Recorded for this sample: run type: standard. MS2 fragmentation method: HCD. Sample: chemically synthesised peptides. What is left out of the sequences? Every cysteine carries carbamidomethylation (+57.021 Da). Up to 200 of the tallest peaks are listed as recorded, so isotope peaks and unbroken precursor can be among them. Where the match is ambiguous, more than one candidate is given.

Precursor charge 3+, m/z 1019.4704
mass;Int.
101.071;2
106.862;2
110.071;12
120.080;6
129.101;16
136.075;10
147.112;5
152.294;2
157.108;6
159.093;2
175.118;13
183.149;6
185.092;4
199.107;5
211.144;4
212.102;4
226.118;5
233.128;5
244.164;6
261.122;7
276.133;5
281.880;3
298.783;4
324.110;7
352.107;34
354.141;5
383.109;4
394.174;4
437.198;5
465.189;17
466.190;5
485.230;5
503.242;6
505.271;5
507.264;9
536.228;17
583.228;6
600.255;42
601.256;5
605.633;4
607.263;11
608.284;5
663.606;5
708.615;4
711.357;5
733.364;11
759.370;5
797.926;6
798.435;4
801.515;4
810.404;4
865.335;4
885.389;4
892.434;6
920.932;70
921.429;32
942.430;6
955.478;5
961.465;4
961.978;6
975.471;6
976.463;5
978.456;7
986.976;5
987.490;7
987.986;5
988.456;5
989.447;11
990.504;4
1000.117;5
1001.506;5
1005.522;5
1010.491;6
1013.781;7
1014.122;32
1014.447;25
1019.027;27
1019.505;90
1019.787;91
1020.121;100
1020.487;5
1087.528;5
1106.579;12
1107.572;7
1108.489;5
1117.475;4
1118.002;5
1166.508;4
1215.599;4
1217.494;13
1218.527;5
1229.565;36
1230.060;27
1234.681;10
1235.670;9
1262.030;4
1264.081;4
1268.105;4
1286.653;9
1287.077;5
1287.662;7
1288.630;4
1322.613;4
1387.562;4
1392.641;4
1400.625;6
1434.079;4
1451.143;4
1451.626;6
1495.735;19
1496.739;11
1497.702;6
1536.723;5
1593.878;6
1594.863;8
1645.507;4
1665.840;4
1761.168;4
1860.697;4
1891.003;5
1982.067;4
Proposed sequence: RPCANGATCLDGINRFSCLCPEGFAGR
Confidence: 90%
Calculated monoisotopic mass: 3055.3633 Da | Precursor mass error: +8.5 ppm | Intensity explained: 24% | Residues whose order the peaks leave open: R1-A4, G6-L10, I13-R15, F16-S17, C18-C20, P21-E22, G23-G26
What each peak is: 120.080 imm F; 157.108 y1-H2O; 175.118 y1; 276.133 int(GFA); 485.230 b4; 507.264 y5; 600.255 b11-NH3 2+; 733.364 y7; 892.434 y15 2+; 920.932 y16 2+; 921.429 y16 2+ 13C; 978.456 y17 2+; 988.456 y9-H2O; 989.447 y9-NH3; 1013.781 precursor-NH3 3+; 1166.508 y10; 1229.565 y22 2+; 1230.060 y22 2+ 13C; 1400.625 y12